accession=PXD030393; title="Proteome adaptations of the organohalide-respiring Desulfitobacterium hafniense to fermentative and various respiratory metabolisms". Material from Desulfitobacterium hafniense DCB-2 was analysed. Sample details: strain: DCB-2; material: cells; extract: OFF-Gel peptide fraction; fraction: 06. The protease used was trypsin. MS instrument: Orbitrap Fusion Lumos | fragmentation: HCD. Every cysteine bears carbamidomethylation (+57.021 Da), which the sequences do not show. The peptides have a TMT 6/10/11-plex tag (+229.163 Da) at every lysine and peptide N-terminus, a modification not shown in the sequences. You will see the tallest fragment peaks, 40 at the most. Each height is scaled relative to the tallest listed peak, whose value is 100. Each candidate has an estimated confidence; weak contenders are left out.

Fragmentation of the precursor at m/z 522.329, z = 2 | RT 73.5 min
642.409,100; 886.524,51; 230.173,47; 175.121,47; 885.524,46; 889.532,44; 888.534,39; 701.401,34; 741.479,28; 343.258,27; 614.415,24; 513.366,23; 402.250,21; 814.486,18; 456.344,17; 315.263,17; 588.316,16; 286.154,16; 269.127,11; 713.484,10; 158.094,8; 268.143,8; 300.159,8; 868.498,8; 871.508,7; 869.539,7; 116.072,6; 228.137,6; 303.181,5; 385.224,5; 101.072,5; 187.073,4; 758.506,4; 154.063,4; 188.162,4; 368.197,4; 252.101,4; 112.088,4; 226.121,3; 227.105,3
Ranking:
  LLGEVQR (0.99)
Chemical formula: C43[13C]4H83N12[15N]O13
Intensity explained: 64%
Bond coverage: 6 of 6
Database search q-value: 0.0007
Source protein: DNA-directed RNA polymerase subunit beta' (rpoC, Q250N9)
Location: 1007-1013
Organism: Desulfitobacterium hafniense
Order not shown by the fragments: none
Assignments: 175.121 y_1; 303.181 y_2; 402.250 y_3; 588.316 y_5; 701.401 y_6; 343.258 b_1; 456.344 b_2; 513.366 b_3; 642.409 b_4; 741.479 b_5; 869.539 b_6; 158.094 y_1-NH3; 286.154 y_2-NH3; 385.224 y_3-NH3; 315.263 a_1; 614.415 a_4; 713.484 a_5; 187.073 int GE; 228.137 int VQ; 300.159 int LGE; 101.072 immonium Q; 112.088 immonium R-NH3; 230.173 intact tag